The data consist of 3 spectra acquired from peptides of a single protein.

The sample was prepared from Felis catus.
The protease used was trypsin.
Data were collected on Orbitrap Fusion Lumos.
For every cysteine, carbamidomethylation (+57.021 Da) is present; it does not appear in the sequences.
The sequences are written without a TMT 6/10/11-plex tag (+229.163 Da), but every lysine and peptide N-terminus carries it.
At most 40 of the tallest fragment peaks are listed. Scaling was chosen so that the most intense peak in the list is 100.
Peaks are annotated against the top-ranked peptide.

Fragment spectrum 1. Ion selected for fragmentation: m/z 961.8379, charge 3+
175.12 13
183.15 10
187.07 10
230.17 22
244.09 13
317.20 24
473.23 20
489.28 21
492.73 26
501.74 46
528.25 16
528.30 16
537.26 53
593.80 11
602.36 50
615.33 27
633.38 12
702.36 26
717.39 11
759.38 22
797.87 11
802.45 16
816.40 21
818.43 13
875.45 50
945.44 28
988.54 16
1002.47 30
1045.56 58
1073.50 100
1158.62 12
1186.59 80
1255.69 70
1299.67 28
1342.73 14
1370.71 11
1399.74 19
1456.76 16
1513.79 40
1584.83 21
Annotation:
- 175.12: y1
- 489.28: y5
- 602.36: y6
- 717.39: y7
- 818.43: y8
- 875.45: y9
- 988.54: y10
- 1045.56: y11
- 1255.69: y13
- 1342.73: y14
- 1399.74: y15
- 1456.76: y16
- 1513.79: y17
- 1584.83: y18
- 317.20: b1
- 528.30: b4
- 615.33: b5
- 702.36: b6
- 759.38: b7
- 816.40: b8
- 945.44: b9
- 1002.47: b10
- 1073.50: b11
- 1186.59: b12
- 1299.67: b13
- 1370.71: b14
- 187.07: int GE
- 244.09: int GGE
- 230.17: intact tag
Peptide: SPGGSSGGEGALIAGGGSPLGLGTDIGGSIR - confident, 99%

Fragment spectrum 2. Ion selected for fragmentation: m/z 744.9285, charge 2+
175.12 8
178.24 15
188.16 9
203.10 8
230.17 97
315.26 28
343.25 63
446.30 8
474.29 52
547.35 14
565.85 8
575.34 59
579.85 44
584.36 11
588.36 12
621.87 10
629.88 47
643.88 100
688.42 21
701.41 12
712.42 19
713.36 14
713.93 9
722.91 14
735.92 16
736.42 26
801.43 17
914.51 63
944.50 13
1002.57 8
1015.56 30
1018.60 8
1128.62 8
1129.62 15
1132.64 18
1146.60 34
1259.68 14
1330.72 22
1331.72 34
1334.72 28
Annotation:
- 203.10: y2
- 688.42: y4
- 914.51: y6
- 1015.56: y7
- 1146.60: y8
- 343.25: b1
- 474.29: b2
- 575.34: b3
- 801.43: b5
- 579.85: b6^2
- 643.88: b7^2
- 315.26: a1
- 446.30: a2
- 547.35: a3
- 735.92: precursor-H2O^2
- 736.42: precursor-NH3^2
- 584.36: int PEK
- 712.42: int PEKQ
- 230.17: intact tag
Peptide: LMTPEKQPS - confident, 99%

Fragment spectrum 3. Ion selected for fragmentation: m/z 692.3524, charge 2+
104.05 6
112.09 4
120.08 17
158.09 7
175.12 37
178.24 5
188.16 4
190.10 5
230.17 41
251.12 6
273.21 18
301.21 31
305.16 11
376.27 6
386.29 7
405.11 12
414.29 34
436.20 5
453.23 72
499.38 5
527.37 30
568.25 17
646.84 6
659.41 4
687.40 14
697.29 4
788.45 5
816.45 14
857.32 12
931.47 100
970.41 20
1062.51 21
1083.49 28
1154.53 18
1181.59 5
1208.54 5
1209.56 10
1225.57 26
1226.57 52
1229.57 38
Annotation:
- 175.12: y1
- 453.23: y3
- 568.25: y4
- 697.29: y5
- 857.32: y6
- 970.41: y7
- 1083.49: y8
- 301.21: b1
- 414.29: b2
- 527.37: b3
- 687.40: b4
- 816.45: b5
- 931.47: b6
- 1062.51: b7
- 158.09: y1-NH3
- 305.16: y2-NH3
- 436.20: y3-NH3
- 273.21: a1
- 386.29: a2
- 499.38: a3
- 659.41: a4
- 788.45: a5
- 405.11: int CED
- 104.05: immonium M
- 112.09: immonium R-NH3
- 120.08: immonium F
- 230.17: intact tag
Peptide: ALLCEDMFR - confident, 99%

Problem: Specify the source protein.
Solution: fatty acid amide hydrolase (FAAH, A0ABI8A8D0).

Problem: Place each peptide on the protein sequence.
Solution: SPGGSSGGEGALIAGGGSPLGLGTDIGGSIR (298-328), ALLCEDMFR (381-389), LMTPEKQPS (656-664).

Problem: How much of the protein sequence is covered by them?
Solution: 49 of 664 residues, which is 7%.